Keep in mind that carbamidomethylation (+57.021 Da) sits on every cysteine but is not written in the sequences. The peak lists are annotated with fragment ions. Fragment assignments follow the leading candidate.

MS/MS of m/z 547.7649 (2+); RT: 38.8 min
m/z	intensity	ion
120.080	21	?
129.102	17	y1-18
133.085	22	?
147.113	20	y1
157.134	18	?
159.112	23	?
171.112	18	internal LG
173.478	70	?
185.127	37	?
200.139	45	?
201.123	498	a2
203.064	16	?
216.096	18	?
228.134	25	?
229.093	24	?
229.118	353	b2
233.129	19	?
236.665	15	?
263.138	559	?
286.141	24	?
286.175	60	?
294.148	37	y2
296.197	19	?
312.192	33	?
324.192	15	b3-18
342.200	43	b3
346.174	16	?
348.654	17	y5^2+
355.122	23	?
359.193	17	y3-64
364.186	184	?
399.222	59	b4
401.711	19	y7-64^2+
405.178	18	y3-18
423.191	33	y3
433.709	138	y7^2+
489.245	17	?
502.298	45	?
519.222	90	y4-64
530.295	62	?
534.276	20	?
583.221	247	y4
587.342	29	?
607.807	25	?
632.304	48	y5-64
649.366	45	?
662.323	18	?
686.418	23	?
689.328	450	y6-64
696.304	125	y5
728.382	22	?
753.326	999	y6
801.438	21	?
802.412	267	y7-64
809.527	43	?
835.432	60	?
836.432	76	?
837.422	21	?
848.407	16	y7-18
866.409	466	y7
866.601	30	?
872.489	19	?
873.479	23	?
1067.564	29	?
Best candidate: DLLGLCEM(ox)K
Estimated probability: 99%
Precursor error: +0.4 ppm
Bonds covered: 7 of 8
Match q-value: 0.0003
Neutral mass: 1093.515 Da
Order not shown by the fragments: D1-L2

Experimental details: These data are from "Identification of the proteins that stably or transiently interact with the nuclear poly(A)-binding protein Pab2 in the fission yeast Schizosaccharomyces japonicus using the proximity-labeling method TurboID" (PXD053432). Species: Schizosaccharomyces japonicus. The study asks which proteins stably or transiently associate with the nuclear poly(A)-binding protein Pab2 in fission yeast Schizosaccharomyces japonicus, as part of work on Pab2's role in centromeric heterochromatin. Biotinylated proteins from a strain expressing Pab2-TurboID were compared with those from the untagged parental strain. Cells lysed in RIPA buffer; biotinylated proteins captured on streptavidin beads, trypsin-digested, desalted on SOLAµ plates; label-free nanoLC-MS/MS (Easy-nLC 1200, 60-min C18 gradient) on Orbitrap Fusion; MaxQuant search. Recorded for this sample: material: vegetative cells; genotype: Pab2-TurboID fusion; treatment: bait: Pab2-TurboID proximity labeling; extract: streptavidin enrichment of biotinylated proteins. Digest: trypsin. Which instrument and fragmentation? Orbitrap Fusion and HCD.